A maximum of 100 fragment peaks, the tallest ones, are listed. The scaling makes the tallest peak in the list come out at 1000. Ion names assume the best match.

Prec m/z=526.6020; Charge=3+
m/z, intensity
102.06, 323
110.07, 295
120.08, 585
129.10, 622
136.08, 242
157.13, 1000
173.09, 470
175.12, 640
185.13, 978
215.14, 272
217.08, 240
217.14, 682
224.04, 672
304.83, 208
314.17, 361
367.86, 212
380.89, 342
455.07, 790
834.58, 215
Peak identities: 102.06 imm. E; 136.08 imm. Y; 157.13 a2+; 175.12 y1+; 185.13 b2+; 314.17 b3+
Candidates, best first: {"LAEIAEDYEVNRR": "90%"}
Modified residues: none; Precursor mass error: -0.2 ppm; Cleavages seen: 3 of 12; Protein: 5-oxoprolinase subunit B (pxpB, P60495); Neutral mass: 1576.784 Da

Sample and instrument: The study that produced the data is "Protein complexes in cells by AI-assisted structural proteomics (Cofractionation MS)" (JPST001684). This one is from Bacillus subtilis subsp. subtilis str. 168. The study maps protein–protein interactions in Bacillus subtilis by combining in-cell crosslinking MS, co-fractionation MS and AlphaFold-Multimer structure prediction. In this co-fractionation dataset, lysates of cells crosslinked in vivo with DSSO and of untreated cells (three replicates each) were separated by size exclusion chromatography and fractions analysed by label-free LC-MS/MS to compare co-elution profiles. Conditions of this sample: strain: 168. The peptides result from digestion with trypsin. Instrument | Q Exactive.